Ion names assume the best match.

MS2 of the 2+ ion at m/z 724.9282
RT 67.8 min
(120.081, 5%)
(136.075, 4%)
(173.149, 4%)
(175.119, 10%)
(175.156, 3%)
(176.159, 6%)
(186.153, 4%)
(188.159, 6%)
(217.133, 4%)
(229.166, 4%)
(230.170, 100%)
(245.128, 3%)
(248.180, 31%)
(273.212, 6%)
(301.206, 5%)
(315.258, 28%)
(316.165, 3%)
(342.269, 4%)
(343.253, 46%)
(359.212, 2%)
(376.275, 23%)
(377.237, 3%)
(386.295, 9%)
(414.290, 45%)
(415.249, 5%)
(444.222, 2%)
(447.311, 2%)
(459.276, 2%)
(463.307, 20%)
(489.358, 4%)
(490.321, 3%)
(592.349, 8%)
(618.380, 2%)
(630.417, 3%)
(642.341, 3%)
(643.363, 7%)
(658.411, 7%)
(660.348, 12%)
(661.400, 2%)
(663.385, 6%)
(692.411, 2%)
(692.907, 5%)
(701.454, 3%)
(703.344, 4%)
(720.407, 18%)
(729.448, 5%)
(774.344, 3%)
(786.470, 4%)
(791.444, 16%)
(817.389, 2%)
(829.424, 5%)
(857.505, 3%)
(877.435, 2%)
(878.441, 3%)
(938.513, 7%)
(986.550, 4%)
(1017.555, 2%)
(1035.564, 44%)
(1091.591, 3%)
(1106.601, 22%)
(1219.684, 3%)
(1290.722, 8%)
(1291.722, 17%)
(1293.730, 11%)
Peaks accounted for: 376.275 is y1 +K(+229.16), 463.307 is y2 +S, 592.349 is y3 +E, 663.385 is y4 +A, 720.407 is y5 +G, 791.444 is y6 +A, 938.513 is y7 +F, 1035.564 is y8 +P, 1106.601 is y9 +A, 343.253 is b1 +(+229.16)-I, 414.290 is b2 +A, 658.411 is b4 +PF, 729.448 is b5 +A, 786.470 is b6 +G, 857.505 is b7 +A, 986.550 is b8 +E, 1017.555 is y8-H2O, 315.258 is a1, 386.295 is a2, 630.417 is a4, 701.454 is a5, 217.133 is int(PF-CO), 245.128 is int(PF), 316.165 is int(APF), 444.222 is int(PFAGA), 120.081 is imm. F, 230.170 is cleaved tag
Potential peptides:
1. (+229.16)-IAPFAGAESK(+229.16): high
Modified residues: a TMT 6/10/11-plex tag on the N-terminus and a TMT 6/10/11-plex tag on K10
Calculated monoisotopic mass: 1447.8441 Da
Share of listed intensity explained: 68%
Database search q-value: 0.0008
Organism: Drosophila melanogaster
Residues the ladder does not order: none

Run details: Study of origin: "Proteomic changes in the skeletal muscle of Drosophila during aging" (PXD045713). Biological source: Drosophila melanogaster. The proteins had been digested by trypsin. Setup: Orbitrap Fusion, HCD.